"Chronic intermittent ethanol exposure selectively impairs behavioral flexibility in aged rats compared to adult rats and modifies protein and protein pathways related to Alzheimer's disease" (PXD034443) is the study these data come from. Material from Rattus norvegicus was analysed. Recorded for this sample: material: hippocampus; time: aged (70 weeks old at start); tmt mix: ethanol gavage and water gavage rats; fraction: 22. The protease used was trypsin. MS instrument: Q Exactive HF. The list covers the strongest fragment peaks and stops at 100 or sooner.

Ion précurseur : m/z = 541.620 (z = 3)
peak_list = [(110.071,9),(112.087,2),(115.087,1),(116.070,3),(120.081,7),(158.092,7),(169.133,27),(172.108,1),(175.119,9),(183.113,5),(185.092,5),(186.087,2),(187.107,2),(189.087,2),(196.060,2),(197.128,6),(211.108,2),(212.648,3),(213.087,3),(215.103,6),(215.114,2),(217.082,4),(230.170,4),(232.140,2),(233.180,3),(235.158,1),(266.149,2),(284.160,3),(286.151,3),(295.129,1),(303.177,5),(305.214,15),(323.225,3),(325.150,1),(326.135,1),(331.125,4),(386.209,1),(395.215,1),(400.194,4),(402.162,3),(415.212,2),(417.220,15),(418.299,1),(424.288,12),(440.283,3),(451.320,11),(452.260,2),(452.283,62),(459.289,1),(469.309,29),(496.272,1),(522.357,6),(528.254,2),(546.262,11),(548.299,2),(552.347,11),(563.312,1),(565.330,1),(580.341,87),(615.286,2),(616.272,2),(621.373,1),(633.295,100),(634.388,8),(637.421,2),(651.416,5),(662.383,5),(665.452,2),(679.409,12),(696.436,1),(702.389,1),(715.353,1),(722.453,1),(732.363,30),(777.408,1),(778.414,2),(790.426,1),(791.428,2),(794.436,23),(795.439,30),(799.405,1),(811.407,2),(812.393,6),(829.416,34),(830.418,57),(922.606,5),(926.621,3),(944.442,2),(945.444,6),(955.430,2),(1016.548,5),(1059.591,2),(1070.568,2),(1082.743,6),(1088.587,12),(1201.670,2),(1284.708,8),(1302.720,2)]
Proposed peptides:
1. [TMTpro]-FQVDPVSENAGR (confidence 0.99)
Modifications: a TMTpro tag on the N-terminus | Formula: C64[13C]7H112N18[15N]2O23 | Theoretical neutral mass: 1621.8385 Da | Backbone bonds with an ion: 11 of 11 | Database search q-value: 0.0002 | Species: Rattus norvegicus | Precursor neutral mass: 1621.838 Da | Stretches of unproven order: none
Explained peaks:
| m/z | ion |
|---|---|
| 175.119 | y1 |
| 232.140 | y2 |
| 303.177 | y3 |
| 417.220 | y4 |
| 546.262 | y5 |
| 633.295 | y6 |
| 732.363 | y7 |
| 829.416 | y8 |
| 415.212 | y8^2 |
| 944.442 | y9 |
| 452.283 | b1 |
| 580.341 | b2 |
| 679.409 | b3 |
| 794.436 | b4 |
| 158.092 | y1-NH3 |
| 215.114 | y2-NH3 |
| 286.151 | y3-NH3 |
| 400.194 | y4-NH3 |
| 528.254 | y5-H2O |
| 615.286 | y6-H2O |
| 616.272 | y6-NH3 |
| 811.407 | y8-H2O |
| 812.393 | y8-NH3 |
| 563.312 | b2-NH3 |
| 662.383 | b3-NH3 |
| 777.408 | b4-NH3 |
| 424.288 | a1 |
| 552.347 | a2 |
| 651.416 | a3 |
| 169.133 | int PV-CO |
| 185.092 | int DP-CO |
| 186.087 | int NA |
| 187.107 | int VS |
| 189.087 | int SE-CO |
| 197.128 | int PV |
| 213.087 | int DP |
| 215.103 | int VD |
| 217.082 | int SE |
| 266.149 | int PVS-H2O |
| 284.160 | int PVS |
| 331.125 | int SEN |
| 402.162 | int SENA |
| 112.087 | R-NH3 immonium |
| 120.081 | F immonium |
| 305.214 | cleaved tag |